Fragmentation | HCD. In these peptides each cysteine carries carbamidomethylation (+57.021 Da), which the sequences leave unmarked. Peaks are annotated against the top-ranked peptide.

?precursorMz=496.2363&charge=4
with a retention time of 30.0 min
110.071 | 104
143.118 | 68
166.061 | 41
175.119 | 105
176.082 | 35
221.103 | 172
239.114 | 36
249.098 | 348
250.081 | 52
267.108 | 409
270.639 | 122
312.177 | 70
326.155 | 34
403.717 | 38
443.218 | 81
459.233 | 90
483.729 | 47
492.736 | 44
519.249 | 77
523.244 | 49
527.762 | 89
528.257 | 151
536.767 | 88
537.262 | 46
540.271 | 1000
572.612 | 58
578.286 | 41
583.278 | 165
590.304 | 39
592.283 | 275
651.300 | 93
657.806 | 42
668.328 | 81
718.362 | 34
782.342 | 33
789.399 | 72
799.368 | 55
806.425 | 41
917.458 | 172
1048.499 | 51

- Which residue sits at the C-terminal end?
  Arginine (R)

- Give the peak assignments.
  y1 +R (175.119); y2 +H (312.177); y3 +M (443.218); y4 +P (540.271); y4^2 (270.639); y5 +Q (668.328); y6 +M (799.368); y16^3 (572.612); b2 +Q[+0.9840]H (267.108); b10^2 (492.736); b11^2 +A (528.257); b12^2 +Q (592.283); b13^2 +M (657.806); y4-NH3 (523.244); y5-NH3 (651.300); y5-NH3^2 (326.155); y6-NH3 (782.342); b2-H2O (249.098); b2-NH3 (250.081); b10-H2O^2 (483.729); b11-H2O^2 (519.249); b12-H2O^2 (583.278); a2 (239.114); int PGLNAH (590.304); immonium H (110.071)

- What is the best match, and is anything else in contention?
  Q[+0.9840]HPGLNAHGAAQMQPMHR
Estimated probability: 0.98

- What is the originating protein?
  Transcription factor SOX-2 (SOX2, P48431), residues 182 to 199.